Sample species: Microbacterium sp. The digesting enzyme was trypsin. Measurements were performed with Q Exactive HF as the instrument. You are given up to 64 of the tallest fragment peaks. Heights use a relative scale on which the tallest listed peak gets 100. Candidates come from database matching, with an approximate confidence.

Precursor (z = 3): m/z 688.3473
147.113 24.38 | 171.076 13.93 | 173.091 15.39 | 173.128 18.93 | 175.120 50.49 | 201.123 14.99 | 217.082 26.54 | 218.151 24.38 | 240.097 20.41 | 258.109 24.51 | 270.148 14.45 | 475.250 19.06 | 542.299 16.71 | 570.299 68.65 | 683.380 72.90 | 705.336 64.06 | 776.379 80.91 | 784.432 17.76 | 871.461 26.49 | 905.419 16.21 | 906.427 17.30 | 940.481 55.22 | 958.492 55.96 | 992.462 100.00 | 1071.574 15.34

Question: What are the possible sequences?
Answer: DRLNALTSSLSEATEQEAK (prob. 99%)

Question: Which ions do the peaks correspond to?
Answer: 147.11 y(1); 218.15 y(2); 475.25 y(4); 705.34 y(6); 776.38 y(7); 905.42 y(8); 992.46 y(9); 570.30 b(5); 683.38 b(6); 784.43 b(7); 871.46 b(8); 958.49 b(9); 1071.57 b(10); 201.12 y(2)-NH3; 940.48 b(9)-H2O; 173.09 internal-AT; 217.08 internal-SE; 240.10 internal-EQ-H2O; 258.11 internal-EQ; 906.43 y(8) 13C